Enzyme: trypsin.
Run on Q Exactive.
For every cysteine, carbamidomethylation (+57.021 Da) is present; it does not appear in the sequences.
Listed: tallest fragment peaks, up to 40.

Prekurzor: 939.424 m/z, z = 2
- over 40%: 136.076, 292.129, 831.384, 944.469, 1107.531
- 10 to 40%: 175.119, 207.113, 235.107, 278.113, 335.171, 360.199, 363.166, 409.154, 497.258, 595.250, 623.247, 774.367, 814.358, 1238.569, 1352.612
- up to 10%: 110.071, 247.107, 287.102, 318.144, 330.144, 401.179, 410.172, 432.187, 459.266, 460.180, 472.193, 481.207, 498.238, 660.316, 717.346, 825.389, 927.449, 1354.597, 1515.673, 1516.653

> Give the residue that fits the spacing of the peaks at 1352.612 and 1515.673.
Gap of 163.061 observed, consistent with residue mass 163.063 for tyrosine (Y).

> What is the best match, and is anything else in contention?
AYGAYNMYLGGGYHGQR
P(correct): 99%
Not ruled out: -

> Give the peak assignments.
110.071 immonium H; 136.076 immonium Y; 175.119 y1; 207.113 a2; 235.107 b2; 278.113 internal YN; 292.129 b3; 335.171 a4; 360.199 y3; 363.166 b4; 409.154 internal YNM; 497.258 y4; 623.247 b6-17; 660.316 y5; 717.346 y6; 774.367 y7; 814.358 y8-17; 831.384 y8; 927.449 y9-17; 944.469 y9; 1107.531 y10; 1238.569 y11; 1352.612 y12; 1515.673 y13